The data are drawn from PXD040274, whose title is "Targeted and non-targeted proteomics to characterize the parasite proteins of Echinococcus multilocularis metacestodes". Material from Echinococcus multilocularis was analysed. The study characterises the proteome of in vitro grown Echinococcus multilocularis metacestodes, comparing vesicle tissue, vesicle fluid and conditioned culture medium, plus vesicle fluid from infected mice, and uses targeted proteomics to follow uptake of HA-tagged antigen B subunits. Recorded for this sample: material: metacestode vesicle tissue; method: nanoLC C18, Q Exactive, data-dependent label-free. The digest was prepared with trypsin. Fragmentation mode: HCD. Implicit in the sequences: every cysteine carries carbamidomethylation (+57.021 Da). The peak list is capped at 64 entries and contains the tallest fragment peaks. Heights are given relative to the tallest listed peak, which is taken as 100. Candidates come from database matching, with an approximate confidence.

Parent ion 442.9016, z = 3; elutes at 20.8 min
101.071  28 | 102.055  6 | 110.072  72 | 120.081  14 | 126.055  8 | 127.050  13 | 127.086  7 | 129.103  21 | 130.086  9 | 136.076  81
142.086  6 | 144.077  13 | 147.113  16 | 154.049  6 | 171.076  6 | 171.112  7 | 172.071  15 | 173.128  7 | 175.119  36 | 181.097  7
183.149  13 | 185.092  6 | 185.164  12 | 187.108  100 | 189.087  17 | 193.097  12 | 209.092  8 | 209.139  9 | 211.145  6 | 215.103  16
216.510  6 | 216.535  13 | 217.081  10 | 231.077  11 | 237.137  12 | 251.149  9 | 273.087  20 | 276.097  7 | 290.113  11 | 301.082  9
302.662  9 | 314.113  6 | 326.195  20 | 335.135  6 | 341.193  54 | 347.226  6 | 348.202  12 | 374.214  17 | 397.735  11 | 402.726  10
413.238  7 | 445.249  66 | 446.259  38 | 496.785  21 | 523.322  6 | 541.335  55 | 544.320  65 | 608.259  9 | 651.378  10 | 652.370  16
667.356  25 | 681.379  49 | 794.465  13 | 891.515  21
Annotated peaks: 136.076 = imm Y | 110.072 = imm H | 445.249 = y4 | 544.320 = y5 | 341.193 = y6^2+ | 681.379 = y6 | 446.259 = y8^2+ | 175.119 = y1 | 101.071 = imm Q | 891.515 = y8 | 496.785 = y9^2+ | 374.214 = y3 | 172.071 = b2 | 183.149 = int(PL-28) | 144.077 = a2 | 794.465 = y7 | 348.202 = int(PLH) | 237.137 = int(HV) | 397.735 = y7^2+ | 251.149 = int(LH) | 209.139 = int(HV-28) | 171.112 = int(VA) | 335.135 = b3 | 211.145 = int(PL)
Ranking:
1. NGYTPLHVAAQR - secure
Mods: none
Formula: C58H91N19O17
Calculated monoisotopic mass: 1325.6840 Da
Precursor error: -0.8 ppm
Intensity explained: 55%
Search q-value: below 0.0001
Measured neutral mass: 1325.683 Da
Stretches of unproven order: N1-G2, A10-Q11